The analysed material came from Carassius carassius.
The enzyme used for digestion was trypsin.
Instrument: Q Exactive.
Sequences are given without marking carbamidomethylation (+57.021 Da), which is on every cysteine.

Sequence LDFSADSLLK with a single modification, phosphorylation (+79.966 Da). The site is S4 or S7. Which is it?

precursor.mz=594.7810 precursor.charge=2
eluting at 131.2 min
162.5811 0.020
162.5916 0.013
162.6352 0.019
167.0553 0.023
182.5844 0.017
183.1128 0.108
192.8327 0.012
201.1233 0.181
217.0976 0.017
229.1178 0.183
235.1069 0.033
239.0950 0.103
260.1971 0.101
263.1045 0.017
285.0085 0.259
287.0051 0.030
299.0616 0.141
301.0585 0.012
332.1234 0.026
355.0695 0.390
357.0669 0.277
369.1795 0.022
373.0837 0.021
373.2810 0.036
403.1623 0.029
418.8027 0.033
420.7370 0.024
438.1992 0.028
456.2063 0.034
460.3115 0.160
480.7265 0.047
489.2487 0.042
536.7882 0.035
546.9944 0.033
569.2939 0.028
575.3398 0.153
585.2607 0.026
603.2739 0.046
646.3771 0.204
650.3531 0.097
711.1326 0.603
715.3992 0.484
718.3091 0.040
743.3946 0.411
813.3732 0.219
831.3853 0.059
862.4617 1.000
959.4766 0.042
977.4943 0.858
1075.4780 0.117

It is on S4, making the peptide LDFS(+79.97)ADSLLK. Judged by y4 at 460.3115, y5 at 575.3398 and y6 at 646.3771, the fit is to S4 and not to S7.

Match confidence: 99%
Marked peaks: 201.1233 is a2, 229.1178 is b2, 235.1069 is int(DF-CO), 260.1971 is y2, 263.1045 is int(DF), 373.2810 is y3, 460.3115 is y4, 480.7265 is y8 2+, 489.2487 is y9-H3PO4 2+, 575.3398 is y5, 646.3771 is y6, 715.3992 is y7-H3PO4, 718.3091 is b7-H3PO4, 813.3732 is y7, 831.3853 is b8-H3PO4, 862.4617 is y8-H3PO4, 977.4943 is y9-H3PO4, 1075.4780 is y9